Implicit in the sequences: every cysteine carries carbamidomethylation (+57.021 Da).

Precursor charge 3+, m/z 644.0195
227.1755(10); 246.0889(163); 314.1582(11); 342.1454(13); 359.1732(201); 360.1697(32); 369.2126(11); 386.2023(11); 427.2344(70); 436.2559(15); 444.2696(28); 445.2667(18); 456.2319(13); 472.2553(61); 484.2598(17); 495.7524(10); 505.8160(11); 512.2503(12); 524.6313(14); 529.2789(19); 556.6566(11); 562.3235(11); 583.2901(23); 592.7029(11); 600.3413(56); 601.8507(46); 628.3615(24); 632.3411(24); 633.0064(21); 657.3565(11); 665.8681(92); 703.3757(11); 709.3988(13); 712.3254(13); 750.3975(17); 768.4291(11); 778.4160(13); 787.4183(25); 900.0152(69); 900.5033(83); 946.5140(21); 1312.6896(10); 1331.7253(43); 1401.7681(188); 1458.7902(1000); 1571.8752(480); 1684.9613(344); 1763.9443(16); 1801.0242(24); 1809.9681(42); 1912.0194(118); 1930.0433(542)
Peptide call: MNLLGAEVRPVSSGTGTLK, probable, 90%
Modifications: none; Precursor mass error: +0.7 ppm; Cleavages seen: 8 of 18; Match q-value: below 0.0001; Protein: Tryptophan synthase beta chain (trpB, P12290); Protein positions: 161-179; Species: Caulobacter vibrioides; Measured neutral mass: 1929.037 Da; Order not fixed by the main ion series: E7-R9, P10-V11, S12-K19
Explained peaks:
ion	m/z
y8	750.3975
y10 +PV	946.5140
y13^2+ +EVR	665.8681
y14 +A	1401.7681
y15 +G	1458.7902
y16 +L	1571.8752
y16^3+	524.6313
y17 +L	1684.9613
y17^3+	562.3235
y18^2+ +N	900.0152
y18^3+	600.3413
b2 +MN	246.0889
b3 +L	359.1732
b4 +L	472.2553
b5 +G	529.2789
y13-NH3^2+	657.3565
b3-NH3	342.1454
b5-NH3	512.2503
b6-NH3	583.2901
b7-NH3	712.3254
b9-NH3^2+	484.2598
prec	1930.0433
int(LL)	227.1755

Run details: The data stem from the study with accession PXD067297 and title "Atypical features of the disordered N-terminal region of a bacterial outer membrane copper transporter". organism=Caulobacter vibrioides NA1000. Conditions of this sample: strain: NA1000; medium: PYE. The digest was prepared with trypsin. Data acquired on timsTOF Pro.